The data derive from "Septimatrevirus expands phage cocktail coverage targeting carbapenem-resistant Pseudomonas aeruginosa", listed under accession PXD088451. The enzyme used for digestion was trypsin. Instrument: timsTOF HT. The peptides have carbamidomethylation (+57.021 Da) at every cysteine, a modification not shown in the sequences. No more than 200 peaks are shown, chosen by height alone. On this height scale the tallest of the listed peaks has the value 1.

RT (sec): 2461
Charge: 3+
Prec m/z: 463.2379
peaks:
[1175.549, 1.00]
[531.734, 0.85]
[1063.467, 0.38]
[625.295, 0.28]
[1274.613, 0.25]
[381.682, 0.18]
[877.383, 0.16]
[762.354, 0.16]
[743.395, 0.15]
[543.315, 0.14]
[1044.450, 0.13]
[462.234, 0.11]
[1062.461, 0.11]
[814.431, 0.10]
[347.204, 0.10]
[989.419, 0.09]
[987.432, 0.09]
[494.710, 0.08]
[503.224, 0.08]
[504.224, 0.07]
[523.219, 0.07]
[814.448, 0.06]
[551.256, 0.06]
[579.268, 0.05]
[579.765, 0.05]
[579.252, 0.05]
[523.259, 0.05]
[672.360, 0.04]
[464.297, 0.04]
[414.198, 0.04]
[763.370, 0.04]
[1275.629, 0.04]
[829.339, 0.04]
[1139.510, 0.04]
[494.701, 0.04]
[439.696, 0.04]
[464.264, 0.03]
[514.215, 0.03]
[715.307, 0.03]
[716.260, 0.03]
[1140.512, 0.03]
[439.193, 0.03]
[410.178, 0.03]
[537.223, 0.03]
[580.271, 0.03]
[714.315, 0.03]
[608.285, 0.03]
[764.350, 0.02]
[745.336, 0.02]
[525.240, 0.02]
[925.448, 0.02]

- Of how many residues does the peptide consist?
  It contains 12 residues.

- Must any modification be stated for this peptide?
  Nope.

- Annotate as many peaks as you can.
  [(347.204, "y3"), (381.682, "y6 2+"), (414.198, "internal IGQD"), (439.193, "y7 2+"), (439.696, "y7 2+ isotope"), (494.710, "y8-NH3 2+"), (503.224, "y8 2+"), (523.219, "y9-NH3 2+"), (531.734, "y9 2+"), (579.268, "y10-H2O 2+"), (579.765, "y10-H2O 2+ isotope"), (580.271, "y10-H2O 2+ 2nd isotope"), (625.295, "y5"), (762.354, "y6"), (877.383, "y7"), (987.432, "y8-H2O"), (1044.450, "y9-H2O"), (1062.461, "y9"), (1175.549, "y10"), (1274.613, "y11")]

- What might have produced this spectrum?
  {"LVIGQDHYDTAR": "99%"}

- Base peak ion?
  It is y10 at m/z 1175.549: the last 10 residues (IGQDHYDTAR), charge 1+.

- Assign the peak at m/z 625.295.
  The ion at m/z 625.295 is y5, corresponding to the last 5 residues (YDTAR), charge 1+.

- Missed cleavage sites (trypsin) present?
  No.

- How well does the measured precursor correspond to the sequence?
  The error is +1.9 ppm relative to the theoretical m/z of 463.2370.